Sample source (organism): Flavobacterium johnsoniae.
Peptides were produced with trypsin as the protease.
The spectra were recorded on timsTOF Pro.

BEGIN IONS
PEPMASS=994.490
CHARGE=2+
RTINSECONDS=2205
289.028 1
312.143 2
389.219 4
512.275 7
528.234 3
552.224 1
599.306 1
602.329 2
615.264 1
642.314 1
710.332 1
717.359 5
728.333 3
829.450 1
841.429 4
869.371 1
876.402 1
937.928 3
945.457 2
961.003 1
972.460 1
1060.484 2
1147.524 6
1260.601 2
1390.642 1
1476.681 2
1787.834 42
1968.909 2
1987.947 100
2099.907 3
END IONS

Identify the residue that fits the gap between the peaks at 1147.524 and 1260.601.
The separation is 113.077, consistent with leucine or isoleucine (L/I) at residue mass 113.084.

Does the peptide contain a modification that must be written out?
No, nothing to report.

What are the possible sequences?
ISPDVSEISDDIDNVNQK
Posterior probability: 0.90

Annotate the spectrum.
y3 = 389.219; b5 = 512.275; internal PDVSE = 528.234; b6 = 599.306; y5 = 602.329; b7-H2O = 710.332; y6 = 717.359; b7 = 728.333; b8 = 841.429; y17²⁺ = 937.928; y8 = 945.457; y9 = 1060.484; y10 = 1147.524; y11 = 1260.601; y13 = 1476.681; y16 = 1787.834; parent = 1987.947

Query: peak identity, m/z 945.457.
m/z 945.457 is assigned as y8, that is, the last 8 residues (DIDNVNQK), charge 1+.